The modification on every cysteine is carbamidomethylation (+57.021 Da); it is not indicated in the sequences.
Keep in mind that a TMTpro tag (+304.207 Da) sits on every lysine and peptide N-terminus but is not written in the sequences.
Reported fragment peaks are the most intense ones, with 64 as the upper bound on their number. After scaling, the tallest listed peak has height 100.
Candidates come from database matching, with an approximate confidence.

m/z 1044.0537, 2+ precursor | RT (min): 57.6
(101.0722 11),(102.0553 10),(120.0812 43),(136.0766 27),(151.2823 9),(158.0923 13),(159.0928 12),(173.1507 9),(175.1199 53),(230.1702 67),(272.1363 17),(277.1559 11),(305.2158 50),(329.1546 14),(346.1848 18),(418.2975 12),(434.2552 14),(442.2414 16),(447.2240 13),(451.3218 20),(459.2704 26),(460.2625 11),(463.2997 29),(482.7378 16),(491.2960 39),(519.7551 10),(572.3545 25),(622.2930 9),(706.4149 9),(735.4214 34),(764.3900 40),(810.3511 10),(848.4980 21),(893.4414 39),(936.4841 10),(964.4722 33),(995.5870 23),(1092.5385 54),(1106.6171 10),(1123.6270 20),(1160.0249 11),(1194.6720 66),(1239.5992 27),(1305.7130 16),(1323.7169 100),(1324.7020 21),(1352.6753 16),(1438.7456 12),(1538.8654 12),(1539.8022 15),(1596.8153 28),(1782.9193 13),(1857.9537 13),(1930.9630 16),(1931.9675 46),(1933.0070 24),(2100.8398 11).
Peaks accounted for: 175.1199 -> y1+ | 346.1848 -> y3+ | 459.2704 -> y4+ | 572.3545 -> y5+ | 735.4214 -> y6+ | 848.4980 -> y7+ | 995.5870 -> y8+ | 1123.6270 -> y9+ | 1194.6720 -> y10+ | 1323.7169 -> y11+ | 1438.7456 -> y12+ | 1539.8022 -> y13+ | 1596.8153 -> y14+ | 491.2960 -> b1+ | 764.3900 -> b4+ | 893.4414 -> b5+ | 964.4722 -> b6+ | 1092.5385 -> b7+ | 1239.5992 -> b8+ | 1352.6753 -> b9+ | 158.0923 -> y1-NH3+ | 272.1363 -> y2-NH3+ | 329.1546 -> y3-NH3+ | 442.2414 -> y4-NH3+ | 1106.6171 -> y9-NH3+ | 1305.7130 -> y11-H2O+ | 463.2997 -> a1+ | 936.4841 -> a6+ | 1324.7020 -> a9+ | 277.1559 -> IY internal | 101.0722 -> imm Q | 102.0553 -> imm E | 120.0812 -> imm F | 136.0766 -> imm Y | 159.0928 -> imm W | 305.2158 -> whole tag
Best candidate: WGTDEAQFIYILGNR
ID confidence: high, 99%
Other candidates: n/a
Modified residues: only the fixed ones
Calculated mass: 2086.0808 Da
Precursor mass error: +5.8 ppm
Matched intensity: 74%
Bonds covered: 13 of 14
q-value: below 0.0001
Order not shown by the fragments: G13-N14

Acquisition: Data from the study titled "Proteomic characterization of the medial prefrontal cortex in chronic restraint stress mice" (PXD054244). The sample was sourced from Mus musculus. Conditions of this sample: material: medial prefrontal cortex. Digestion enzyme: trypsin. Acquisition instrument: Orbitrap Fusion Lumos.